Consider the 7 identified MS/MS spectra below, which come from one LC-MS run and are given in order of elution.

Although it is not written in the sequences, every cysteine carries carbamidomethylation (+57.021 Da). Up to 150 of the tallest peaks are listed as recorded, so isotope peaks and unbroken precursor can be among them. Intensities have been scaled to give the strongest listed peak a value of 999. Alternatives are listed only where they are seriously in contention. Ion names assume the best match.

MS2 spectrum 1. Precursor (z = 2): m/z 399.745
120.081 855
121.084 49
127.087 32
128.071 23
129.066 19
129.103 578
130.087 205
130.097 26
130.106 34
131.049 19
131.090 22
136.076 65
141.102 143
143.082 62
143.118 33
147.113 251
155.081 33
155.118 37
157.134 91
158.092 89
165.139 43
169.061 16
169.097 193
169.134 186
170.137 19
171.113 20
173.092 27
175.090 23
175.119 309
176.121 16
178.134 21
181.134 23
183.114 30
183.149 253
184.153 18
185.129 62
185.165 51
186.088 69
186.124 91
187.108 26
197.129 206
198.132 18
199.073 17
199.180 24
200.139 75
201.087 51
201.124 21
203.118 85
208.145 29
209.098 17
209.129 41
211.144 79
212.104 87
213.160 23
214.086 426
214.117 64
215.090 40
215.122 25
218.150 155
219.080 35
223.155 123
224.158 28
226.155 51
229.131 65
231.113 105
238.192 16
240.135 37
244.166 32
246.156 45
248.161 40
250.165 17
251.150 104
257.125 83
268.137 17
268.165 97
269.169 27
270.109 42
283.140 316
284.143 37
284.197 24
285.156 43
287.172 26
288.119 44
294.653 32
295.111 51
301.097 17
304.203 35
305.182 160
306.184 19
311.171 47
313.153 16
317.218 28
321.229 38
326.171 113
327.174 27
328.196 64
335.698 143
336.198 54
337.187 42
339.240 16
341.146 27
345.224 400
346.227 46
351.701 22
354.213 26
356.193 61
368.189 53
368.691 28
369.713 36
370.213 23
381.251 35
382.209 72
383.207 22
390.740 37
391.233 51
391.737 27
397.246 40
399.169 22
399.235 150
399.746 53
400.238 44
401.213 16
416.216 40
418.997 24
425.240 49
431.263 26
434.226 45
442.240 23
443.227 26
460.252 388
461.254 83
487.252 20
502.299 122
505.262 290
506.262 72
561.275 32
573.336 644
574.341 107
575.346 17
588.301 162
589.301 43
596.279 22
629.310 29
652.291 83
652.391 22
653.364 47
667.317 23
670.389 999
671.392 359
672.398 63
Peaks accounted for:
  175.119 y1
  246.156 y2
  345.224 y3
  460.252 y4
  573.336 y5
  287.172 y5^2
  670.389 y6
  335.698 y6^2
  226.155 b2
  339.240 b3
  158.092 y1-NH3
  229.131 y2-NH3
  328.196 y3-NH3
  442.240 y4-H2O
  443.227 y4-NH3
  653.364 y6-NH3
  208.145 b2-H2O
  209.129 b2-NH3
  321.229 b3-H2O
  268.165 b5-H2O^2
  390.740 precursor-H2O^2
  391.233 precursor-NH3^2
  399.746 precursor^2
  326.171 int. PID
  425.240 int. PIDV
  176.121 y1 iso1
  327.174 int. PID iso1
  336.198 y6^2 iso1
  346.227 y3 iso1
  391.737 precursor-NH3^2 iso1
  461.254 y4 iso1
  574.341 y5 iso1
  575.346 y5 iso2
  671.392 y6 iso1
  672.398 y6 iso2
Likeliest peptide: KPIDVAR
Certainty: 99%

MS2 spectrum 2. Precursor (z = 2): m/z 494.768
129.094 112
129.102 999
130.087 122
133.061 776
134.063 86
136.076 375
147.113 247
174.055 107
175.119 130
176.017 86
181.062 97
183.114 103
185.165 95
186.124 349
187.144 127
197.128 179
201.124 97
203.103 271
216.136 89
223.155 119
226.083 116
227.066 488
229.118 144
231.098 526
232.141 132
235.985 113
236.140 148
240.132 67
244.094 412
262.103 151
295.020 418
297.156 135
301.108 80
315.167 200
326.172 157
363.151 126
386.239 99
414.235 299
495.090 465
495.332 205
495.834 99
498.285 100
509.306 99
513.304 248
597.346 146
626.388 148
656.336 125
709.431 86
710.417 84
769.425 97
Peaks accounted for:
  133.061 y1
  262.103 y2
  363.151 y3
  186.124 b2
  315.167 b3
  414.235 b4
  513.304 b5
  626.388 b6
  244.094 y2-H2O
  297.156 b3-H2O
  709.431 b7-H2O
  386.239 a4
  134.063 y1 iso1
Likeliest peptide: GKEVVLTEN
Certainty: 99%

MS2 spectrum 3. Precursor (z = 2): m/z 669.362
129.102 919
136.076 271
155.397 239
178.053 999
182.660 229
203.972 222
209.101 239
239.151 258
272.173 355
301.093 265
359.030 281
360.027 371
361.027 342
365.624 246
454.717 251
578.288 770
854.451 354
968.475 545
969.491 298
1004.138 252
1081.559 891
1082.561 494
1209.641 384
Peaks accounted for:
  578.288 y6
  854.451 y8
  968.475 y9
  1081.559 y10
  1209.641 y11
  239.151 b2-H2O
  136.076 immonium Y
  1082.561 y10 iso1
Likeliest peptide: KQLNYLGTTSGR
Certainty: 90%

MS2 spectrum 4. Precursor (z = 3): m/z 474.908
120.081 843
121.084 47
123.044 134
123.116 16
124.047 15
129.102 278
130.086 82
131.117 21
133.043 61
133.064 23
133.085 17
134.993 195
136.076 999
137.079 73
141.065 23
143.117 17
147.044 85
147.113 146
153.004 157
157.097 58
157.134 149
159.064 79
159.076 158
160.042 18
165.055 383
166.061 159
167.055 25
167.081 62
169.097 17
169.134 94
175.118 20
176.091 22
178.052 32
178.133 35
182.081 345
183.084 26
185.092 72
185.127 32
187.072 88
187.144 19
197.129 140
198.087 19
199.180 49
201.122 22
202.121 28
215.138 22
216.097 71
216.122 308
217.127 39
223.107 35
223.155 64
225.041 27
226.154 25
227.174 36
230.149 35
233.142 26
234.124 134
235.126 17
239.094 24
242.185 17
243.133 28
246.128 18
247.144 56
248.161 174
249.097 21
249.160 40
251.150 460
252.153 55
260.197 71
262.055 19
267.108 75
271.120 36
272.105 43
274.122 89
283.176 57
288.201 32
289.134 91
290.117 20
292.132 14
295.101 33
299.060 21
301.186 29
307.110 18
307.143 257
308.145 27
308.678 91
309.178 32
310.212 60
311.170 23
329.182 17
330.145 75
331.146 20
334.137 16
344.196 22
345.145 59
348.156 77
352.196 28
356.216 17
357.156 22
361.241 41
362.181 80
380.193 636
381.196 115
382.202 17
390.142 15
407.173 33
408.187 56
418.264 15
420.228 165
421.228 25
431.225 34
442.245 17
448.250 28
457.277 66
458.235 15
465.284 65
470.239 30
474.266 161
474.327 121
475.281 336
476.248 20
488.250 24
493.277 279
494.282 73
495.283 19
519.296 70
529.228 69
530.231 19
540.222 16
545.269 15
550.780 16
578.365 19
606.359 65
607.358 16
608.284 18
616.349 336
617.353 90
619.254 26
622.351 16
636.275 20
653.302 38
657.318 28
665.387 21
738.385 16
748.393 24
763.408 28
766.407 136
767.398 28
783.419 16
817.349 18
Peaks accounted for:
  182.081 y1
  345.145 y2
  529.228 y4
  657.318 y5
  817.349 y6
  251.150 b2
  380.193 b3
  493.277 b4
  247.144 b4^2
  606.359 b5
  233.142 b2-H2O
  362.181 b3-H2O
  223.155 a2
  352.196 a3
  465.284 a4
  578.365 a5
  330.145 int. PSY-H2O
  348.156 int. PSY
  356.216 int. EII
  476.248 int. KPSY
  133.043 immonium C(cam)
  136.076 immonium Y
  137.079 immonium Y iso1
  183.084 y1 iso1
  252.153 b2 iso1
  331.146 int. PSY-H2O iso1
  381.196 b3 iso1
  382.202 b3 iso2
  494.282 b4 iso1
  495.283 b4 iso2
  530.231 y4 iso1
  607.358 b5 iso1
Likeliest peptide: IHEIICKPSYY
Certainty: 99%

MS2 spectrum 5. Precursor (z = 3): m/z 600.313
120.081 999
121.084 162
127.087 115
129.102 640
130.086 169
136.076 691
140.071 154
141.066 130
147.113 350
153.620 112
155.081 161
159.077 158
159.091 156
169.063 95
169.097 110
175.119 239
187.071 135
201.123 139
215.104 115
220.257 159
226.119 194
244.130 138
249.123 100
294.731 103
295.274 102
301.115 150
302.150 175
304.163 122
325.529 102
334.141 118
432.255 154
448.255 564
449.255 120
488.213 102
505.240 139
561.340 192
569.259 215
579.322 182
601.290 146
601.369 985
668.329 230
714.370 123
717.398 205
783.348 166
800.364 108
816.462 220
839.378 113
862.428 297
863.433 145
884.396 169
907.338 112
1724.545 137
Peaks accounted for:
  147.113 y1
  569.259 y5
  668.329 y6
  783.348 y7
  884.396 y8
  505.240 b4
  717.398 b6
  816.462 b7
  129.102 y1-H2O
  130.086 y1-NH3
  488.213 b4-NH3
  120.081 immonium F
  136.076 immonium Y
  121.084 immonium F iso1
Likeliest peptide: NFKDVIVVTDVGDYSK
Certainty: 99%

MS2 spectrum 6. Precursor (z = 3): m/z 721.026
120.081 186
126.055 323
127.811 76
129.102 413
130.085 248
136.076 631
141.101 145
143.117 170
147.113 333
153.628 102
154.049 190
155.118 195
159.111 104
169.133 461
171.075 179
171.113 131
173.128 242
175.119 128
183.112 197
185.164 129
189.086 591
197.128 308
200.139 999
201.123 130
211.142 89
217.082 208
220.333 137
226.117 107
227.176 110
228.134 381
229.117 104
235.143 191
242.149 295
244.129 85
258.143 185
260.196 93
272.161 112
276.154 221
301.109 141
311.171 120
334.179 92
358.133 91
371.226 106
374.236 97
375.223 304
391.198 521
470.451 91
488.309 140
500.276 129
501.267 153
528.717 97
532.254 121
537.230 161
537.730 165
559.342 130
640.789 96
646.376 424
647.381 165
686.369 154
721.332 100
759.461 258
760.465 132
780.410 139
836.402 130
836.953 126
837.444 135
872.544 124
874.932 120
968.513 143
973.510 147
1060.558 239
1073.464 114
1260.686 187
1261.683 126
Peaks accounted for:
  147.113 y1
  276.154 y2
  375.223 y3
  488.309 y4
  559.342 y5
  646.376 y6
  759.461 y7
  872.544 y8
  874.932 y15^2
  217.082 b2
  129.102 y1-H2O
  130.085 y1-NH3
  258.143 y2-H2O
  371.226 y7-H2O^2
  189.086 a2
  272.161 int. ISA
  311.171 int. PVN
  647.381 y6 iso1
  760.465 y7 iso1
Likeliest peptide: SEPVNKENM(+15.99)EDLISAIVEK
Certainty: 99%

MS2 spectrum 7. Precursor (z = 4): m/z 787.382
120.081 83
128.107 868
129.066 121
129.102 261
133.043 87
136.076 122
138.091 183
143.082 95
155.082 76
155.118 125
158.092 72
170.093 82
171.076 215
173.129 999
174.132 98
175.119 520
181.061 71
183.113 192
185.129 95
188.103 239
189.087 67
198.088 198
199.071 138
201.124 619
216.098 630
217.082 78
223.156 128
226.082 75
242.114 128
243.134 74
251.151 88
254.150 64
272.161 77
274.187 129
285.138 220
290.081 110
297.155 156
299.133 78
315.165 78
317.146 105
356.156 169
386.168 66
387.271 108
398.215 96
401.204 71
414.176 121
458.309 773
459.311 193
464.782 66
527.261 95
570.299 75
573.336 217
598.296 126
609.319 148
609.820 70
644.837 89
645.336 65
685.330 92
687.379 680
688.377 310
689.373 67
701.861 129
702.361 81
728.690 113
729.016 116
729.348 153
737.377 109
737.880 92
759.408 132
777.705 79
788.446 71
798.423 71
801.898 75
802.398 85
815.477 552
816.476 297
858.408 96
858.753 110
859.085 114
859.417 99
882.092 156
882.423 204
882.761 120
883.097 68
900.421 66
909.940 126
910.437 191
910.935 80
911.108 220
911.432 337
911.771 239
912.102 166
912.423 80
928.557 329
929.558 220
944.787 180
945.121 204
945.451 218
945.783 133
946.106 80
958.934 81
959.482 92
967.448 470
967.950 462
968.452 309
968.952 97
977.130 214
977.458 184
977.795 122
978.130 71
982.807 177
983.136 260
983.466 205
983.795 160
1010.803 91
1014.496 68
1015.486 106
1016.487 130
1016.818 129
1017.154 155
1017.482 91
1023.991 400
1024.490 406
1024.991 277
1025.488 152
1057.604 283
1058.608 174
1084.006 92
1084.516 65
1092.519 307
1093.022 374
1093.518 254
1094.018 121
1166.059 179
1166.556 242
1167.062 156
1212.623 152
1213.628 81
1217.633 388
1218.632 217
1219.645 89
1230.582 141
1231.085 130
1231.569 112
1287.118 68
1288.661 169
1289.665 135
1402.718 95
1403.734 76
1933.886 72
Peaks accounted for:
  175.119 y1
  274.187 y2
  387.271 y3
  458.309 y4
  573.336 y5
  815.477 y7
  928.557 y8
  464.782 y8^2
  1057.604 y9
  1217.633 y10
  609.319 y10^2
  1288.661 y11
  644.837 y11^2
  1402.718 y12
  701.861 y12^2
  737.377 y13^2
  801.898 y14^2
  909.940 y16^2
  1933.886 y17
  967.448 y17^2
  1023.991 y18^2
  1092.519 y19^2
  728.690 y19^3
  1166.059 y20^2
  777.705 y20^3
  1287.118 y22^2
  858.408 y22^3
  882.092 y23^3
  911.108 y24^3
  944.787 y25^3
  982.807 y26^3
  1016.487 y27^3
  201.124 b2
  315.165 b3
  1230.582 b22^2
  158.092 y1-NH3
  958.934 y17-NH3^2
  1015.486 y18-NH3^2
  1084.006 y19-NH3^2
  183.113 b2-H2O
  297.155 b3-H2O
  173.129 a2
  171.076 int. TS-H2O
  185.129 int. AL
  188.103 int. TN-CO
  189.087 int. TS
  198.088 int. TN-H2O
  199.071 int. DT-H2O
  216.098 int. TN
  217.082 int. DT
  223.156 int. HI-CO
  243.134 int. LE
  251.151 int. HI
  254.150 int. SAL-H2O
  272.161 int. SAL
  290.081 int. CE
  299.133 int. TNT-H2O
  317.146 int. TNT
  386.168 int. EANA
  401.204 int. SALE
  414.176 int. EFH
  527.261 int. LEFH
  120.081 immonium F
  133.043 immonium C(cam)
  174.132 a2 iso1
  459.311 y4 iso1
  609.820 y10^2 iso1
  645.336 y11^2 iso1
  702.361 y12^2 iso1
  737.880 y13^2 iso1
  802.398 y14^2 iso1
  816.476 y7 iso1
  882.423 y23^3 iso1
  882.761 y23^3 iso2
  883.097 y23^3 iso3
  910.437 y16^2 iso1
  910.935 y16^2 iso2
  929.558 y8 iso1
  945.121 y25^3 iso1
  945.451 y25^3 iso2
  945.783 y25^3 iso3
  967.950 y17^2 iso1
  968.452 y17^2 iso2
  968.952 y17^2 iso3
  983.136 y26^3 iso1
  983.466 y26^3 iso2
  983.795 y26^3 iso3
  1016.818 y27^3 iso1
  1017.154 y27^3 iso2
  1017.482 y27^3 iso3
  1024.490 y18^2 iso1
  1024.991 y18^2 iso2
  1025.488 y18^2 iso3
  1058.608 y9 iso1
  1084.516 y19-NH3^2 iso1
  1093.022 y19^2 iso1
  1093.518 y19^2 iso2
  1094.018 y19^2 iso3
  1166.556 y20^2 iso1
  1167.062 y20^2 iso2
  1218.632 y10 iso1
  1219.645 y10 iso2
  1231.085 b22^2 iso1
  1289.665 y11 iso1
Likeliest peptide: VTNTSALEFHIDTDEANACEIKNDALVR
Certainty: 99%

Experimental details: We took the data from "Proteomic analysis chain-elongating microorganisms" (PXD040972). Sample conditions: organism: Clostridium kluyveri-dominated enrichment culture; material: cell pellet; medium: mineral medium. Peptides were generated by digestion with trypsin. The instrument was Q Exactive, and the fragmentation method was HCD.